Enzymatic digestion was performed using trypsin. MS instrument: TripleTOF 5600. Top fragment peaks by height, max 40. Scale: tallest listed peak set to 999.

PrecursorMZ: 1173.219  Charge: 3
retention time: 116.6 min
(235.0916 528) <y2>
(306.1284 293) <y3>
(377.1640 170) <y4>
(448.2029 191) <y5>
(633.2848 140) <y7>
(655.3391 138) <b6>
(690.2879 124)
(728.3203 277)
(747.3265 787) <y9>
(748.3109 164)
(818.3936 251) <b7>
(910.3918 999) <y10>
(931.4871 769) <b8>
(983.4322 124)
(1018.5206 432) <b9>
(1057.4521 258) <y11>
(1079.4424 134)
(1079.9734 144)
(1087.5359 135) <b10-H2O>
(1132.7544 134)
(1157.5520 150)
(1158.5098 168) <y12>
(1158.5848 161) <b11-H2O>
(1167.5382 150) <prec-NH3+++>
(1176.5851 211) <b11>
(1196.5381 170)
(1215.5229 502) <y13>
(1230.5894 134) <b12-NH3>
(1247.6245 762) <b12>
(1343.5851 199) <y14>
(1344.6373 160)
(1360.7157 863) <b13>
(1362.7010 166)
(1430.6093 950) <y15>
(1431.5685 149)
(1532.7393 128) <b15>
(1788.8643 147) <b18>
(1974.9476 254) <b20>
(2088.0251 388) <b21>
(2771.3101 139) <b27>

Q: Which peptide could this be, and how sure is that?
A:
1. VQLADQYLSSAALGDANADAISQGTFYGGGQAAASE	very high

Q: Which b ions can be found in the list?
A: b6, b7, b8, b9, b11, b12, b13, b15, b18, b20, b21 and b27.

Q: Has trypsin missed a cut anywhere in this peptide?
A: The peptide contains none.

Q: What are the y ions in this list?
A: y2, y3, y4, y5, y7, y9, y10, y11, y12, y13, y14 and y15.